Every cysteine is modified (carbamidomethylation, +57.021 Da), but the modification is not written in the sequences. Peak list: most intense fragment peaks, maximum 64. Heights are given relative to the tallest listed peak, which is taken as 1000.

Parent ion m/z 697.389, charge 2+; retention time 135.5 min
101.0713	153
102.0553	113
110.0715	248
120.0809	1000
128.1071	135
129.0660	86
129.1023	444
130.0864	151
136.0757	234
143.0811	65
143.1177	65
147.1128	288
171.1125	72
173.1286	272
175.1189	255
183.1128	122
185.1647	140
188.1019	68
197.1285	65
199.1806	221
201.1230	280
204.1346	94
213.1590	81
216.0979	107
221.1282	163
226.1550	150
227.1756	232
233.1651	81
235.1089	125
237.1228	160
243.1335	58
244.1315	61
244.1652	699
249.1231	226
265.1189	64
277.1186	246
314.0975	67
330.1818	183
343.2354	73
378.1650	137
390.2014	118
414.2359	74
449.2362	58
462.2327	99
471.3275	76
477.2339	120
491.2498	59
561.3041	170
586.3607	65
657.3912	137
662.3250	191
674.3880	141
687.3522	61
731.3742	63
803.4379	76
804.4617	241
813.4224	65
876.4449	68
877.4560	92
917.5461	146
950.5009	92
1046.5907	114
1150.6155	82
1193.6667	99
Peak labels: 147.1128 is y1 | 244.1652 is y2 | 343.2354 is y3 | 471.3275 is y4 | 586.3607 is y5 | 657.3912 is y6 | 804.4617 is y7 | 917.5461 is y8 | 1046.5907 is y9 | 1193.6667 is y10 | 201.1230 is b2 | 477.2339 is b4 | 1150.6155 is b10 | 129.1023 is y1-H2O | 130.0864 is y1-NH3 | 226.1550 is y2-H2O | 183.1128 is b2-H2O | 330.1818 is b3-H2O | 173.1286 is a2 | 449.2362 is a4 | 197.1285 is VP internal | 221.1282 is TF-CO internal | 243.1335 is EL internal | 244.1315 is DK internal | 249.1231 is TF internal | 277.1186 is FE internal | 378.1650 is TFE internal | 390.2014 is FEL internal | 414.2359 is ADKV internal | 462.2327 is FADK internal | 491.2498 is TFEL internal | 102.0553 is imm(E) | 120.0809 is imm(F)
Shortlist: {"VTFELFADKVPK": "confident"}
Modified residues: none
Calculated monoisotopic mass: 1392.7653 Da
Explained intensity: 62%
Backbone bonds with an ion: 10 of 11
Order taken from the database: V1-T2

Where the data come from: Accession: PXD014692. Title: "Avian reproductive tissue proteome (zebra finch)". This one is from Taeniopygia guttata. The sample: run type: fraction series; extract: RIPA buffer protein extract, SDS-PAGE in-gel tryptic digest. Digestion enzyme: trypsin. Fragmentation: HCD; instrument: Q Exactive.